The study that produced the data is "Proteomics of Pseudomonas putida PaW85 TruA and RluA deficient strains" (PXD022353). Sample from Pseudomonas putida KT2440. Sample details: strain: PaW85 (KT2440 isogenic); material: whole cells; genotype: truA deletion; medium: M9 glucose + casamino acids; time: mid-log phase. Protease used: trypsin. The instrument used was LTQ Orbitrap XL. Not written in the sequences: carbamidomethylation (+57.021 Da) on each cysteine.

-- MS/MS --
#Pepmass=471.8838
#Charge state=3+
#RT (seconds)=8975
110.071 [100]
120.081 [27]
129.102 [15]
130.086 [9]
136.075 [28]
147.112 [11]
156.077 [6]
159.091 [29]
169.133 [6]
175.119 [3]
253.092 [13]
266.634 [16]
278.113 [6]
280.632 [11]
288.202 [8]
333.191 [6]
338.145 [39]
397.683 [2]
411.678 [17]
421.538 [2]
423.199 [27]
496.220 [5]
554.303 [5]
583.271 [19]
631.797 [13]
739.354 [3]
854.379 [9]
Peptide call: HGDLHDFMQWK (confidence 0.98)
Modifications: none | Molecular formula: C64H88N18O17S | Monoisotopic mass: 1412.6296 Da | Error: +0.0 ppm | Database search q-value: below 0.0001 | Organism: Pseudomonas putida | Stretches of unproven order: H1-L4, M8-Q9
Annotated peaks: 110.071 -> immonium H, 120.081 -> immonium F, 129.102 -> y(1)-H2O, 130.086 -> y(1)-NH3, 147.112 -> y(1), 159.091 -> immonium W, 253.092 -> internal HD, 280.632 -> b(5)++, 333.191 -> y(2), 338.145 -> b(6)++, 411.678 -> b(7)++, 423.199 -> b(4), 496.220 -> y(7)++, 739.354 -> y(5), 854.379 -> y(6)